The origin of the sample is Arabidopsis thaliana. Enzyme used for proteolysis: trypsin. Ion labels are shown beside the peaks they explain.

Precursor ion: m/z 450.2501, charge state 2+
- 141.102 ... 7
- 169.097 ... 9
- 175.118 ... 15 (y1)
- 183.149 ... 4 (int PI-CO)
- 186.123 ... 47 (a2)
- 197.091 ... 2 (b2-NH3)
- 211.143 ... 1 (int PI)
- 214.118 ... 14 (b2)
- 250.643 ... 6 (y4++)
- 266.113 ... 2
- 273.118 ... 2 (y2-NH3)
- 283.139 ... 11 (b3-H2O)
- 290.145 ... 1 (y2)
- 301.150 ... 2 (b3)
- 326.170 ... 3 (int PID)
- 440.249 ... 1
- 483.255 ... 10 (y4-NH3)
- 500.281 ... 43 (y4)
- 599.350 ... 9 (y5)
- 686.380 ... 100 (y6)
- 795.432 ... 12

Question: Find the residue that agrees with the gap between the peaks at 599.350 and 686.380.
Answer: Taking the difference yields 87.030, in agreement with serine (S), residue mass 87.032.

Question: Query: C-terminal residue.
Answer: That is arginine (R).

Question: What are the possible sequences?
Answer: NVSVPIDR
Probability: 0.99
Also possible: none